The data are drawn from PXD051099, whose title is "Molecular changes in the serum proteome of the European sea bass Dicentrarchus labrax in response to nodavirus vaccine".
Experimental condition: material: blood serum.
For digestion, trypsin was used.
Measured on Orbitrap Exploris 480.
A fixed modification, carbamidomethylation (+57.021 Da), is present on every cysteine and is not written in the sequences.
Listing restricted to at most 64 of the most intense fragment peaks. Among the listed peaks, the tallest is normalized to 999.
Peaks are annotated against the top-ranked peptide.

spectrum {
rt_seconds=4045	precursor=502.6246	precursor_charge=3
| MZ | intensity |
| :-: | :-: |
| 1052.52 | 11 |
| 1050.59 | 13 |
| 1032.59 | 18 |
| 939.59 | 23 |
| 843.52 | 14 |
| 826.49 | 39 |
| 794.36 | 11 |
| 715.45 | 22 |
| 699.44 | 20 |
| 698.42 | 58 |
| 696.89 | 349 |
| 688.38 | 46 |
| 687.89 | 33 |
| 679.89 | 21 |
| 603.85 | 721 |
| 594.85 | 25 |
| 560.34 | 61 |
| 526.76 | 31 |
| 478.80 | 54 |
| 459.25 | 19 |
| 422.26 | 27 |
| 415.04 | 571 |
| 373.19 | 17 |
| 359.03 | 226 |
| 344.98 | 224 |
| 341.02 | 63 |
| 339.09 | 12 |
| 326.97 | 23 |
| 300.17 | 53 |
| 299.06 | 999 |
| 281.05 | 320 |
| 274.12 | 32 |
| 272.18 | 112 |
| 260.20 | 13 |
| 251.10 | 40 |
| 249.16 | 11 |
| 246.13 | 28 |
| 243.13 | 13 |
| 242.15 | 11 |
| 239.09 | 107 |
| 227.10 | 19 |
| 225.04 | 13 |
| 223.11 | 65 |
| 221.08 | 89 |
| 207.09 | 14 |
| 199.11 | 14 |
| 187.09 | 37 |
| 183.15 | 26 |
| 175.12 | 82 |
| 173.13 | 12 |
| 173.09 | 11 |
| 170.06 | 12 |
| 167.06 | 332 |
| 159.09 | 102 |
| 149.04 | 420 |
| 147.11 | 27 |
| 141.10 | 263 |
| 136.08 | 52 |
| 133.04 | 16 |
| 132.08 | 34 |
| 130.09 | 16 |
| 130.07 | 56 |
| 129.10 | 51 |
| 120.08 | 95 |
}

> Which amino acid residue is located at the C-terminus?
Residue: arginine (R).

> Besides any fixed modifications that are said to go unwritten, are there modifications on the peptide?
No modification to report.

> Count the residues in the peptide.
A total of 12 residues.

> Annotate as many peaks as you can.
ion	m/z
y1 +R	175.12
y6	715.45
y7 +Q	843.52
y7²⁺	422.26
y8²⁺ +L	478.80
y9²⁺ +Y	560.34
y10²⁺ +S	603.85
y11²⁺ +W	696.89
b2 +IW	300.17
y7-NH3	826.49
y10-H2O²⁺	594.85
y11-H2O²⁺	687.89
y11-NH3²⁺	688.38
a2	272.18
Y immonium	136.08
W immonium	159.09

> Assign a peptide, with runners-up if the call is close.
IWSYLQGTLLRR
Chance of being right: 99%

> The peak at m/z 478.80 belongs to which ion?
m/z 478.80, ion y8²⁺, the last 8 residues (LQGTLLRR), charge 2+.

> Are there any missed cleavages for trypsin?
Missed cleavages: 1; C-terminal to R11.

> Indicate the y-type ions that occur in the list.
y1, y6, y7, y8, y9, y10 and y11.

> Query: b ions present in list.
b2.